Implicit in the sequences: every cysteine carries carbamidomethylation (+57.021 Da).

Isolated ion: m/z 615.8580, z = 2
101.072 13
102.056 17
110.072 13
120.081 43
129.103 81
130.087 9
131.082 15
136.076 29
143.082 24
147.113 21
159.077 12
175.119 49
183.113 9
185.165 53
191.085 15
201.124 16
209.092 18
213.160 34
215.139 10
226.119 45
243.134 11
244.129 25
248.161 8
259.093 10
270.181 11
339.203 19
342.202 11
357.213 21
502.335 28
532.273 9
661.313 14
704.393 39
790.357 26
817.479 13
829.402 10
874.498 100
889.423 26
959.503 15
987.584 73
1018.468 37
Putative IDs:
- DKLGISDTLIR: secure
Elemental formula: C53H95N15O18
Calculated monoisotopic mass: 1229.6980 Da
Precursor mass error: +2.8 ppm
Cleavages seen: 6 of 10
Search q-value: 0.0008
Protein match: cystathionine gamma-lyase (LOC116290948, A0A6P8HG42)
Fragment ions:
ion	m/z
y8	874.498
y9	987.584
y1	175.119
b2-H2O	226.119
y6	704.393
y4	502.335
b2	244.129
b3	357.213
b3-H2O	339.203
y7	817.479

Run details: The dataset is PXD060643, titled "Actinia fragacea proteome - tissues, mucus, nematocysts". Sample species: Actinia fragacea. The proteins underwent trypsin digestion. Acquired on Q Exactive HF with HCD.